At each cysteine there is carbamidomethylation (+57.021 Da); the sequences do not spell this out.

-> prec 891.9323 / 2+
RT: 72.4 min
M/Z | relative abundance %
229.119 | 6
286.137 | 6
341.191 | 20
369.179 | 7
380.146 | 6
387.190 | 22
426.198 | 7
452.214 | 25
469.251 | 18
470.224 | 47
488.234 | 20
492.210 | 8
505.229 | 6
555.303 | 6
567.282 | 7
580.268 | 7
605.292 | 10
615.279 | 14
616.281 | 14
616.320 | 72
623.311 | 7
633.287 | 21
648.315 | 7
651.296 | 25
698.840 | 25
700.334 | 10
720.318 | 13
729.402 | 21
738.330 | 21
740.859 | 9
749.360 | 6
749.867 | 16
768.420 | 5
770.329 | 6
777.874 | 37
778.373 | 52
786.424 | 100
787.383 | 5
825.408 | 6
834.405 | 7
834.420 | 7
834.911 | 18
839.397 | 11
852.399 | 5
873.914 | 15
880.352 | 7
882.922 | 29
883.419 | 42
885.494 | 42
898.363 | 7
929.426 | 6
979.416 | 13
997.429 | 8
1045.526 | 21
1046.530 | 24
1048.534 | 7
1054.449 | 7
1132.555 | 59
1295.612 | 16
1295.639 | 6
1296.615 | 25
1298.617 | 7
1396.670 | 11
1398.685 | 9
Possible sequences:
* DLGTTYSCVGIFQHGK | 99%
Formula: C78H119N21O25S; Calculated monoisotopic mass: 1781.8407 Da; Error: +5.3 ppm; Bond coverage: 13 of 15; Peptide ends: one end was not made by the enzyme
Identified fragments:
341.191	y(3)
469.251	y(4)
616.320	y(5)
729.402	y(6)
786.424	y(7)
885.494	y(8)
1045.526	y(9)
1132.555	y(10)
1295.612	y(11)
648.315	y(11)++
1396.670	y(12)
698.840	y(12)++
749.360	y(13)++
777.874	y(14)++
834.420	y(15)++
229.119	b(2)
286.137	b(3)
387.190	b(4)
488.234	b(5)
651.296	b(6)
738.330	b(7)
898.363	b(8)
997.429	b(9)
1054.449	b(10)
740.859	y(13)-NH3++
825.408	y(15)-H2O++
369.179	b(4)-H2O
470.224	b(5)-H2O
633.287	b(6)-H2O
720.318	b(7)-H2O
880.352	b(8)-H2O
979.416	b(9)-H2O
882.922	precursor-H2O++
883.419	precursor-NH3++
778.373	y(14)++ isotope
1046.530	y(9) isotope
1296.615	y(11) isotope

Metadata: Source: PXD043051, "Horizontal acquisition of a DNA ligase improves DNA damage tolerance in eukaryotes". Species sampled: Adineta vaga. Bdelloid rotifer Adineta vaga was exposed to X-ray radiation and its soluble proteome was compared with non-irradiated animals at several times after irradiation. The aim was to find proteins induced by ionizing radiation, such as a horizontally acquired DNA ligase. Experimental condition: material: whole animal soluble protein extract. The proteins were cleaved with trypsin. Acquisition was done on timsTOF Pro.